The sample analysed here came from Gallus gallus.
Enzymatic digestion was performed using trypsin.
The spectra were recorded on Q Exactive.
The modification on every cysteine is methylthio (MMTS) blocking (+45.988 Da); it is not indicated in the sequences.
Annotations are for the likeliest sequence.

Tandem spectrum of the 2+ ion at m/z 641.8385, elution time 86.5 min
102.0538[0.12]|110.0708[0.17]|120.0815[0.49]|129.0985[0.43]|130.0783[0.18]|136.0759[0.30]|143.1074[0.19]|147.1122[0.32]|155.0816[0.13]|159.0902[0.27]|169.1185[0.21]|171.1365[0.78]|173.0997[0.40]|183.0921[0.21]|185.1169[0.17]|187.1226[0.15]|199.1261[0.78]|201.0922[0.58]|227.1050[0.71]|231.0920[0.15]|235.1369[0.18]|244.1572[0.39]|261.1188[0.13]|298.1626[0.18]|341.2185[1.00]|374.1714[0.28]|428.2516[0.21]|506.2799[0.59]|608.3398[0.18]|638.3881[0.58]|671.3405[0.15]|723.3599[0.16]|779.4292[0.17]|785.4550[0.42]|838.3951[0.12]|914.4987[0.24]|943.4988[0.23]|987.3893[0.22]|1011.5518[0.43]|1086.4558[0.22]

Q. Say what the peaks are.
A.
147.1122	y1+
341.2185	y3+
428.2516	y4+
638.3881	y6+
785.4550	y7+
914.4987	y8+
1011.5518	y9+
506.2799	y9++
102.0538	a1+
374.1714	internal PEF
671.3405	internal PEFPLS
120.0815	immonium F

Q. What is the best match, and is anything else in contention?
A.
#1 EAAPEFPLSPPK (99%)